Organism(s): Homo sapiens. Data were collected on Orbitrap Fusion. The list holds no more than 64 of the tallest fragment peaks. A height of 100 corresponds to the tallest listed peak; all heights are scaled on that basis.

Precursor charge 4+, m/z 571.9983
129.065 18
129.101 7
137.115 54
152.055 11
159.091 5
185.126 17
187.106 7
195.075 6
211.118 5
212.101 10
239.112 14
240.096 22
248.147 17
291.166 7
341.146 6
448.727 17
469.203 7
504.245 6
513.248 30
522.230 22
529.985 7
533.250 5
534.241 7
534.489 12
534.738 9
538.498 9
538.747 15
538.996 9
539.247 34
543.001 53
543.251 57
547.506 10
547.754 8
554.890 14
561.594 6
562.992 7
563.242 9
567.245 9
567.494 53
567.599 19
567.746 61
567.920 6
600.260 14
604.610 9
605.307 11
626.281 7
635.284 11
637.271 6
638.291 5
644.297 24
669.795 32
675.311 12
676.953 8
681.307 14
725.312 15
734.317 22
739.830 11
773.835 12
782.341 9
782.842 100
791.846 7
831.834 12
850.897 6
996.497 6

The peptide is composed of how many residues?
Length: 17 residues.

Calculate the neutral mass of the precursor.
It is 2283.964 Da, since (m/z − 1.00728) × 4 gives that value.

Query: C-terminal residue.
It is arginine (R).

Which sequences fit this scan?
QQTEK[Label:13C(6)15N(2)]PES[Phospho]EDEWER[Label:13C(6)15N(4)]TER[Label:13C(6)15N(4)]
Confidence: 0.99

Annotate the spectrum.
782.84 [y12-H3PO4 2+] | 567.75 [p-NH3 4+] | 567.49 [p-H2O 4+] | 669.80 [y10-H3PO4 2+] | 513.25 [y7 2+] | 240.10 [b2-NH3] | 734.32 [y11-H3PO4 2+] | 448.73 [y6 2+] | 185.13 [y1] | 554.89 [y12 3+] | 239.11 [b2-H2O] | 600.26 [y13 3+] | 831.83 [y12 2+] | 635.28 [y9 2+] | 605.31 [b5-H2O] | 547.51 [p-H3PO4 4+] | 547.75 [p-H3PO4 4+ M+1] | 676.95 [y15 3+] | 291.17 [y4 2+] | 469.20 [b4-H2O] | 626.28 [y9-H2O 2+] | 504.25 [y7-H2O 2+] | 341.15 [b3-NH3] | 850.90 [y13-H3PO4 2+] | 159.09 [imm W]

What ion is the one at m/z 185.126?
The ion y1 gives the peak at m/z 185.126; it corresponds to the last residue (R), charge 1+.